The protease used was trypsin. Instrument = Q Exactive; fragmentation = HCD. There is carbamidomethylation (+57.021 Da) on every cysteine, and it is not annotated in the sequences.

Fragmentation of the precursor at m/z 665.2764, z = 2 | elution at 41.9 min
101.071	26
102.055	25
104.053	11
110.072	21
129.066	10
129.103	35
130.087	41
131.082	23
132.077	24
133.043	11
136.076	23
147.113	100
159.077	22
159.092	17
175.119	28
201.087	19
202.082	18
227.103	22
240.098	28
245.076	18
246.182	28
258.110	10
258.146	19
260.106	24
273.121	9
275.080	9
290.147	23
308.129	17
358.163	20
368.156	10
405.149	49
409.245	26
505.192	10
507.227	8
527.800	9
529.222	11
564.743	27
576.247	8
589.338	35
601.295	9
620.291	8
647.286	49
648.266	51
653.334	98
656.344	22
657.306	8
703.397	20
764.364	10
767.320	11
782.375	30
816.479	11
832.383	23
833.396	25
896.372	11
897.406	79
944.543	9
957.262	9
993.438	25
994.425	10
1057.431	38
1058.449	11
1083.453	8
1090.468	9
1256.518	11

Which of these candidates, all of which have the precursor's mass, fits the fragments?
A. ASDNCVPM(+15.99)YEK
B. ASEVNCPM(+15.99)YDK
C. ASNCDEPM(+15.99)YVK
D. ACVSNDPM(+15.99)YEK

Answer: C
Series b and y, matched ions: 3 for A, 2 for B, 10 for C and 1 for D.

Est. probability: 99%
Fragment annotation: 102.06 is imm(E), 104.05 is imm(M), 129.10 is y1-H2O, 130.09 is y1-NH3, 131.08 is a2, 133.04 is imm(C(cam)), 136.08 is imm(Y), 147.11 is y1, 159.08 is b2, 246.18 is y2, 273.12 is b3, 409.25 is y3, 507.23 is internal PM(+15.99)YV, 529.22 is y8^2, 589.34 is y5-CH4SO, 653.33 is y5, 764.36 is y6-H2O, 782.38 is y6, 897.41 is y7, 993.44 is y8-CH4SO, 1057.43 is y8